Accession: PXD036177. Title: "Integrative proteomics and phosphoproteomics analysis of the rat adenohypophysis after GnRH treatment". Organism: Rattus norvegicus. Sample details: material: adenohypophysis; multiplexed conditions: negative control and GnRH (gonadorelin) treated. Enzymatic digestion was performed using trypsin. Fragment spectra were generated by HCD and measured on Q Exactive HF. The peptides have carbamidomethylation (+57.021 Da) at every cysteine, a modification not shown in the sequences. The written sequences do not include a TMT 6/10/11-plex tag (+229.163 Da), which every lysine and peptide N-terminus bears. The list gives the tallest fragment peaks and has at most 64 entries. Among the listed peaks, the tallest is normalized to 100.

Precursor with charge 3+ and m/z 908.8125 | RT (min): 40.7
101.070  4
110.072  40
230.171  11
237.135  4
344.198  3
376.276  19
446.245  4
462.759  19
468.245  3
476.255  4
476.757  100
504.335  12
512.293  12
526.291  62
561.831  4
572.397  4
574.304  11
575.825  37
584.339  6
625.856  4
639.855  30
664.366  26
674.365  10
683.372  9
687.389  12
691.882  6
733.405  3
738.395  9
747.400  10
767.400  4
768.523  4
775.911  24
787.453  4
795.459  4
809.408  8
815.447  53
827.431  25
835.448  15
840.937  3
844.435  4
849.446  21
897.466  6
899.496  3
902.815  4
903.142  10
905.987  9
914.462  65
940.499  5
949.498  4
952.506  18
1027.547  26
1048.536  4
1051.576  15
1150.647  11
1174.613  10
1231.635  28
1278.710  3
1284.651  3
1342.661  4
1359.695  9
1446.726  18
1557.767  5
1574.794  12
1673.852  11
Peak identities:
* 101.070 = immonium Q
* 110.072 = immonium H
* 230.171 = whole tag
* 237.135 = int HV
* 376.276 = y1
* 446.245 = b2
* 468.245 = b6-NH3²⁺
* 476.757 = b6²⁺
* 504.335 = y2
* 526.291 = b7²⁺
* 574.304 = b3
* 575.825 = b8²⁺
* 639.855 = b9²⁺
* 664.366 = y3
* 674.365 = b10-H2O²⁺
* 683.372 = b10²⁺
* 687.389 = b4
* 738.395 = b11-H2O²⁺
* 747.400 = b11²⁺
* 767.400 = b12-NH3²⁺
* 775.911 = b12²⁺
* 787.453 = a5
* 815.447 = b5
* 827.431 = y4
* 840.937 = b13-NH3²⁺
* 849.446 = b13²⁺
* 897.466 = b14-NH3²⁺
* 902.815 = parent-H2O³⁺
* 903.142 = parent-NH3³⁺
* 905.987 = b14²⁺
* 914.462 = y5
* 940.499 = b15-H2O²⁺
* 949.498 = b15²⁺
* 952.506 = b6
* 1027.547 = y6
* 1051.576 = b7
* 1150.647 = b8
* 1174.613 = y7
* 1231.635 = y8
* 1278.710 = b9
* 1342.661 = y9-NH3
* 1359.695 = y9
* 1446.726 = y10
* 1557.767 = y11-NH3
* 1574.794 = y11
* 1673.852 = y12
Peptide call: SEQLQHVVQSQGFISYCQK (prob. 99%)
Formula: C114[13C]8H192N30[15N]2O36S
Theoretical neutral mass: 2723.4107 Da
Precursor mass error: +1.8 ppm
Explained intensity: 88%
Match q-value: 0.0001
Protein: Protein transport protein Sec31A (Sec31a, Q9Z2Q1)
Residues: 441-459
Measured neutral mass: 2723.416 Da